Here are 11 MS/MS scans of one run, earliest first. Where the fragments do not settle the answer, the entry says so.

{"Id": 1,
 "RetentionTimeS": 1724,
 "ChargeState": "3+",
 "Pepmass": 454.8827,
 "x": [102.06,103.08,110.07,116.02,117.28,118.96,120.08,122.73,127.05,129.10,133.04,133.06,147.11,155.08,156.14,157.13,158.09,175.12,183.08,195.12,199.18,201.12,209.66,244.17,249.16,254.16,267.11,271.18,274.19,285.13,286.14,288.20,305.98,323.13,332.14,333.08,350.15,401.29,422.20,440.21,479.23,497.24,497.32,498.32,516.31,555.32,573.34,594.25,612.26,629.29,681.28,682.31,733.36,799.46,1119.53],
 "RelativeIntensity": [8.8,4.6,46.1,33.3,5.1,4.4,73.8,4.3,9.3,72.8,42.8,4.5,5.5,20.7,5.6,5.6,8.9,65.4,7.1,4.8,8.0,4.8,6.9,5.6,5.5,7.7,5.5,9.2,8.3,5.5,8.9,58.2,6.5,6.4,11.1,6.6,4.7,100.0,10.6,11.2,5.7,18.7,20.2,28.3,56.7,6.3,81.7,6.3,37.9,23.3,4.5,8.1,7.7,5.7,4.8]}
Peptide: EAKEGDC(cam)GDILR
Reliability: 0.99
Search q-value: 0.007
What each peak is:
a1	102.06
imm C(cam)	133.04
y1-NH3	158.09
y1	175.12
b2-H2O	183.08
y2-NH3	271.18
internal GDI	286.14
y2	288.20
internal GDC(cam)	333.08
y3	401.29
b4-H2O	440.21
b5-H2O	497.24
y4	516.31
y5-H2O	555.32
y5	573.34
b6-H2O	612.26
y6	733.36

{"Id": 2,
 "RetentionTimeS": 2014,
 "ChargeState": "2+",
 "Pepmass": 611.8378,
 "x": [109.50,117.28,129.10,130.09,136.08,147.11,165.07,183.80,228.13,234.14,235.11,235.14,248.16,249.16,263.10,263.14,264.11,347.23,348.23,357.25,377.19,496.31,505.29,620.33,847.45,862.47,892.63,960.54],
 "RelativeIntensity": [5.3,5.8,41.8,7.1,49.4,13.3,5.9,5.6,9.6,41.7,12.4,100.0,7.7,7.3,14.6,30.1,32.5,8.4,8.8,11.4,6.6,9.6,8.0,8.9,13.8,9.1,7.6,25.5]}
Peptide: VYINLDKETK
Reliability: 0.99
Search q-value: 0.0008
What each peak is:
y1-H2O	129.10
y1-NH3	130.09
imm Y	136.08
y1	147.11
internal IN	228.13
a2	235.14
y2	248.16
b2	263.14
a3	348.23
y4	505.29
y5	620.33
y7	847.45
y8	960.54

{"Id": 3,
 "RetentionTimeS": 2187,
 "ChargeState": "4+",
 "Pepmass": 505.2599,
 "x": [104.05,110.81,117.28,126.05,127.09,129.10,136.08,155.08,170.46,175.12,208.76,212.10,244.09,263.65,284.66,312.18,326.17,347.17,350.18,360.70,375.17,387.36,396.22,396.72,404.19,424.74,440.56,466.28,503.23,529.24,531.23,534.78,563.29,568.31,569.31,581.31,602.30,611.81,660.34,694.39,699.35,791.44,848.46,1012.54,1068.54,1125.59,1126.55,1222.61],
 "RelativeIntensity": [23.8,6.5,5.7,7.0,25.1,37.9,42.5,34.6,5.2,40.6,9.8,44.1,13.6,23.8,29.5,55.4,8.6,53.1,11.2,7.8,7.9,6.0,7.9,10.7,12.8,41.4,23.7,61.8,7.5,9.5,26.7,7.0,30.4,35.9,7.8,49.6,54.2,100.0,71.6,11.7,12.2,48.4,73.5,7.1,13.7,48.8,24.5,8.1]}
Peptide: VKQDMPPPGGYGPIDYKR
Reliability: 0.99
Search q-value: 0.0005
What each peak is:
imm M	104.05
internal PG-CO	127.09
imm Y	136.08
internal PG	155.08
y1	175.12
internal PGG	212.10
internal QD	244.09
b6^2	350.18
y6^2	396.22
y7^2	424.74
y12^3	440.56
y3	466.28
internal KQDM	503.23
y9^2	534.78
y10^2	563.29
y4	581.31
b5	602.30
y11^2	611.81
y12^2	660.34
y5	694.39
b6	699.35
y6	791.44
y7	848.46
y9	1068.54
y10	1125.59
y11	1222.61

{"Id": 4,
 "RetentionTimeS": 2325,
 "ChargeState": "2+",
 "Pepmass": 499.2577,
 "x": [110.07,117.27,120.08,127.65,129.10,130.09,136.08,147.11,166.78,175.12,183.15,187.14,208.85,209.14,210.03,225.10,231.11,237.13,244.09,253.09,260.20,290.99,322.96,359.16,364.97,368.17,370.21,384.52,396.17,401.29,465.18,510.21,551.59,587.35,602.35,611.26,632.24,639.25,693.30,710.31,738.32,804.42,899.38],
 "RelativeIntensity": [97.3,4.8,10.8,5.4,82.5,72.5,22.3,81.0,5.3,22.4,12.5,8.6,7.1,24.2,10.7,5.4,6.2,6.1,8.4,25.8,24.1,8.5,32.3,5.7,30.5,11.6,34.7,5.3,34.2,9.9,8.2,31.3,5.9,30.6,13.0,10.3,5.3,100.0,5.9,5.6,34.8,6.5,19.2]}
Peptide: (pyro)-QFHNEVLK
Reliability: 0.85
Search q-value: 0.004
What each peak is:
imm H	110.07
imm F	120.08
y1-H2O	129.10
y1-NH3	130.09
y1	147.11
a2	231.11
internal NE	244.09
y2	260.20
a3	368.17
y6^2	370.21
b3	396.17
b4	510.21
y5	602.35
a5	611.26
b5	639.25
b6	738.32

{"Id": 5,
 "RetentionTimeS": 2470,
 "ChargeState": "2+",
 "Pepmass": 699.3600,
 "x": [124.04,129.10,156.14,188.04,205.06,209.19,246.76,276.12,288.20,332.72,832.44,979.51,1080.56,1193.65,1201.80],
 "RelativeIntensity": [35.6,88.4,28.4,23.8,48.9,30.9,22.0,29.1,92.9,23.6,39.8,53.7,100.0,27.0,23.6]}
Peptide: GM(ox)ITFESIEKAR
Reliability: 0.90
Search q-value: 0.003
What each peak is:
b2	205.06
y7	832.44
y8	979.51
y9	1080.56
y10	1193.65

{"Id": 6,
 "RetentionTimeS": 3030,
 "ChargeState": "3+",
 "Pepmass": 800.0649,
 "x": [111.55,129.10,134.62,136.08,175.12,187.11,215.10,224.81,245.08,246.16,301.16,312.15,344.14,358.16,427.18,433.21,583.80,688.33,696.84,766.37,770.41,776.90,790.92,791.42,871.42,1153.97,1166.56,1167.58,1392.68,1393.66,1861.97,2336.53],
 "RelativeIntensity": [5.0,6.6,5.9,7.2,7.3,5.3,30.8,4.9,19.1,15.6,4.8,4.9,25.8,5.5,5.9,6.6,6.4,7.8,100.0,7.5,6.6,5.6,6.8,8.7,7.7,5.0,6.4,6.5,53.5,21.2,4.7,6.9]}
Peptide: VDELSLYSVPEGQSKYVEEAR
Reliability: 0.90
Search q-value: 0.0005
What each peak is:
imm Y	136.08
y1	175.12
a2	187.11
b2	215.10
internal DE	245.08
y2	246.16
b3	344.14
internal DEL	358.16
y10^2	583.80
y12-NH3^2	688.33
y12^2	696.84
y6	766.37
y15^2	871.42
y10	1166.56
y12	1392.68

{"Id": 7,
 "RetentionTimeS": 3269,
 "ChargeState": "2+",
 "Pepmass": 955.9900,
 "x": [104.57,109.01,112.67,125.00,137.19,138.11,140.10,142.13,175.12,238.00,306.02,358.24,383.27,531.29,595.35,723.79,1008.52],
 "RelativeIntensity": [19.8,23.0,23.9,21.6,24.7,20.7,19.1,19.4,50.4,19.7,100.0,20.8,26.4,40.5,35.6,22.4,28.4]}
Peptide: no confident match

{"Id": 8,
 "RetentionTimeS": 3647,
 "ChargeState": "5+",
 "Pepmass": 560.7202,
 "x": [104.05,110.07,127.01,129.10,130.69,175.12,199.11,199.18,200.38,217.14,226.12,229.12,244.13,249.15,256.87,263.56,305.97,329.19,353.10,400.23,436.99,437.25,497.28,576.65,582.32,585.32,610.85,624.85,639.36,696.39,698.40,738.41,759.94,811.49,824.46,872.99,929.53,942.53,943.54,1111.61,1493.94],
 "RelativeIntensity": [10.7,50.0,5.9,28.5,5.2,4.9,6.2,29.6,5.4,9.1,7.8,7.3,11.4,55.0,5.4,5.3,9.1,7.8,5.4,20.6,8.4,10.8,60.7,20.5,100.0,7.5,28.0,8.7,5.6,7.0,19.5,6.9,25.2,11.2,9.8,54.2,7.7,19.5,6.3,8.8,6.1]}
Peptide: LLDKVELMLPEKLRPLYNHPAGPR
Reliability: 0.90
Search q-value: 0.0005
What each peak is:
imm M	104.05
imm H	110.07
y1	175.12
a2	199.18
internal PAG	226.12
internal LD	229.12
internal DK	244.13
y5^2	249.15
y3	329.19
y4	400.23
y5	497.28
y15^3	582.32
b6	698.40
y13^2	759.94
b7	811.49
y14^2	824.46
y15^2	872.99
y16^2	929.53
b8	942.53

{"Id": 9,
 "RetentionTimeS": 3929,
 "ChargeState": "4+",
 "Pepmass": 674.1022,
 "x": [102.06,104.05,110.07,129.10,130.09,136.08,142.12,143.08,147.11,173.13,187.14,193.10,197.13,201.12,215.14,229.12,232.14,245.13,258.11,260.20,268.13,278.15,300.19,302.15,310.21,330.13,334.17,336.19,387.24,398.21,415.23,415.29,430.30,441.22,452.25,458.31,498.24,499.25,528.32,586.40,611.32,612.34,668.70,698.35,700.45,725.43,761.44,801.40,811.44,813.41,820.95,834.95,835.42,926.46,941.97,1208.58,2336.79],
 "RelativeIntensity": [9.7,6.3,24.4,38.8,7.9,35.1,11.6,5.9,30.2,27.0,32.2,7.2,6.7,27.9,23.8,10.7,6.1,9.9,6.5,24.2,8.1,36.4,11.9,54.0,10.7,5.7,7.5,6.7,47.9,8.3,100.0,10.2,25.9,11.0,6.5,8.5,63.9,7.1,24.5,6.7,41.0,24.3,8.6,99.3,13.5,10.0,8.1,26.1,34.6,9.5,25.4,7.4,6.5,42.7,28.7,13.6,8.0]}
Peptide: LTLFHIEQGKTVEEAADLSLGYMK
Reliability: 0.99
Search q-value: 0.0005
What each peak is:
imm E	102.06
imm M	104.05
imm H	110.07
y1-H2O	129.10
y1-NH3	130.09
imm Y	136.08
internal AA	143.08
y1	147.11
internal TV-CO	173.13
a2	187.14
b2-H2O	197.13
internal TV	201.12
b2	215.14
internal VE	229.12
internal EQ	258.11
y2	278.15
b3-H2O	310.21
internal EEA	330.13
internal LGY	334.17
y3	441.22
y4	498.24
y9^2	499.25
y5	611.32
b5	612.34
y6	698.35
b6	725.43
y7	811.44
y8	926.46
b17^2	941.97

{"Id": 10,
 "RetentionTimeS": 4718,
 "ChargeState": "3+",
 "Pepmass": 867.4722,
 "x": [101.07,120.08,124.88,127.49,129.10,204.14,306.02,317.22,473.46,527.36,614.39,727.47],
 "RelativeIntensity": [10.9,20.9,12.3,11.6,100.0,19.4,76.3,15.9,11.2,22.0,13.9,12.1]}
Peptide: KVEGDIWALQKDVEDFLSPLLGK
Reliability: 0.60
What each peak is:
imm Q	101.07
imm F	120.08
y1-H2O	129.10
y2	204.14
y3	317.22
y5	527.36
y6	614.39
y7	727.47

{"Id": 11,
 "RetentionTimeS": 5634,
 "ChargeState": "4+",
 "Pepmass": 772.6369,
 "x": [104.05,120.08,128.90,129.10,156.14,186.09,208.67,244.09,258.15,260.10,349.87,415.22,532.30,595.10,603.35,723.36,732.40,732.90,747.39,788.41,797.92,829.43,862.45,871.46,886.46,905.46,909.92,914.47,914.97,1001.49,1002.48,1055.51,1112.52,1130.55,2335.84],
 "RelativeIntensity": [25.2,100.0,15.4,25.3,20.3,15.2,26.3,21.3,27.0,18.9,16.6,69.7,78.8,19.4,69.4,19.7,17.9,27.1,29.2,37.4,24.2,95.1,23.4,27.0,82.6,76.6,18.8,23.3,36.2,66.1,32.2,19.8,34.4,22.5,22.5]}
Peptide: VGTVVEKHFHGTSLTFSMQDGPEAGQTVK
Reliability: 0.90
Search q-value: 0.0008
What each peak is:
imm M	104.05
imm F	120.08
a2	129.10
internal GQ	186.09
internal QD	244.09
b3	258.15
y8^2	415.22
y5	532.30
y6	603.35
y7	732.40
b15-H2O^2	788.41
y8	829.43
b16-NH3^2	862.45
y9	886.46
b17-H2O^2	905.46
b17^2	914.47
b17^2 13C	914.97
y10	1001.49
y11-NH3	1112.52

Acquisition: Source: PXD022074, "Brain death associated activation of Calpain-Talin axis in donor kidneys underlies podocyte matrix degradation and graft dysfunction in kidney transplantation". Species: Homo sapiens. Conditions of this sample: run type: fraction series; material: kidney cortex biopsy, pooled; fraction: gel slice 22. Protein digestion was performed with trypsin. The measurements were made on Q Exactive HF.